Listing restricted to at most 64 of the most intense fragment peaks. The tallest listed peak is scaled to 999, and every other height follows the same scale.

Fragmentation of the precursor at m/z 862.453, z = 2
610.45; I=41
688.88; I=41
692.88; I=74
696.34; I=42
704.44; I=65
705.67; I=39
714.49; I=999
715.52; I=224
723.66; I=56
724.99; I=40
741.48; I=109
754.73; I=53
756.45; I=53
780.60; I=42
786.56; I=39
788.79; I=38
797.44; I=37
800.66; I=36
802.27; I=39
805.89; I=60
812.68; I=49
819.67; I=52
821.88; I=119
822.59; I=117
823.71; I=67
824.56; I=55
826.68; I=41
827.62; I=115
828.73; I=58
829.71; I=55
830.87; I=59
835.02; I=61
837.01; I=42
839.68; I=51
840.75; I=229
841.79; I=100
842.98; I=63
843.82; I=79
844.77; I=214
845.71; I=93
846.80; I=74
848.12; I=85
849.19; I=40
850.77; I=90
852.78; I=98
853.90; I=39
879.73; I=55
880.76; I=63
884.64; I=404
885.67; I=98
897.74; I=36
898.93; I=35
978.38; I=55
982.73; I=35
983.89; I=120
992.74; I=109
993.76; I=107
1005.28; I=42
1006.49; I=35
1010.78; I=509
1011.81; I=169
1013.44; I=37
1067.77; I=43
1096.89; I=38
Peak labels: 610.45 [b5-H2O], 714.49 [y6], 715.52 [y6 isotope], 741.48 [b6], 822.59 [b7-H2O], 827.62 [y7], 828.73 [y7 isotope], 840.75 [b7], 841.79 [b7 isotope], 884.64 [y8], 885.67 [y8 isotope], 897.74 [b8], 983.89 [y9], 992.74 [b9-H2O], 1010.78 [b9], 1011.81 [b9 isotope]
Plausible peptides:
1) EQLQELVGIPAQDQR (prob. 90%)
Cleavages seen: 4 of 14; Source protein: Ubiquitin-like domain-containing protein (SELMODRAFT_439993, D8R8R3); Organism: Selaginella moellendorffii; Measured neutral mass: 1722.891 Da; Order not fixed by the main ion series: E1-L6, P10-R15

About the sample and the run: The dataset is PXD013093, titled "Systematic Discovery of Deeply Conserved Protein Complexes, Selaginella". Sample source (organism): Selaginella moellendorffii. Recorded for this sample: run type: fraction series; material: green tissue; extract: native protein extract, size exclusion chromatography; fraction: SEC fraction 06. The enzyme used for digestion was trypsin. The instrument in this experiment was Orbitrap Fusion Lumos. MS2 resolution: low (0.5 m/z tolerance).